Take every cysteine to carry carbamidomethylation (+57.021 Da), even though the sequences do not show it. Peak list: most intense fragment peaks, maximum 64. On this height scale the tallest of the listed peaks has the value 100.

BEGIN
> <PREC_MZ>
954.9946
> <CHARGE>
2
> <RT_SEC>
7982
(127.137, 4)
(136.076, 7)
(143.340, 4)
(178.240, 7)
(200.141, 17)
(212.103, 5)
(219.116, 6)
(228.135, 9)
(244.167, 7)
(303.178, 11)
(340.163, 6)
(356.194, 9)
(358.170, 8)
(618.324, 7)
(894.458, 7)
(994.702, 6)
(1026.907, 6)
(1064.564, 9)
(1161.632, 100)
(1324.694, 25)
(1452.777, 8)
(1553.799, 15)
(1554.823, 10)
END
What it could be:
1. NIQTQYPGIYILSDAGR, 0.99
Formula: C85H133N23O27; Theoretical neutral mass: 1907.9741 Da; Error: +0.3 ppm; Bond coverage: 6 of 16; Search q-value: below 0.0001; Taxon: Caenorhabditis elegans
Annotation: 303.178 y3, 618.324 y6, 1161.632 y11, 1324.694 y12, 1553.799 y14, 228.135 b2, 356.194 b3, 200.141 a2, 136.076 imm(Y)

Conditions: Taxonomy: Caenorhabditis elegans. Sample details: material: whole body; genotype: wild type; treatment: Pseudomonas lurida MYb11; time: 12 h post L4 (young adult); medium: peptone-free medium plates. Enzyme: trypsin. Instrument: Orbitrap Fusion Lumos; fragmentation: HCD.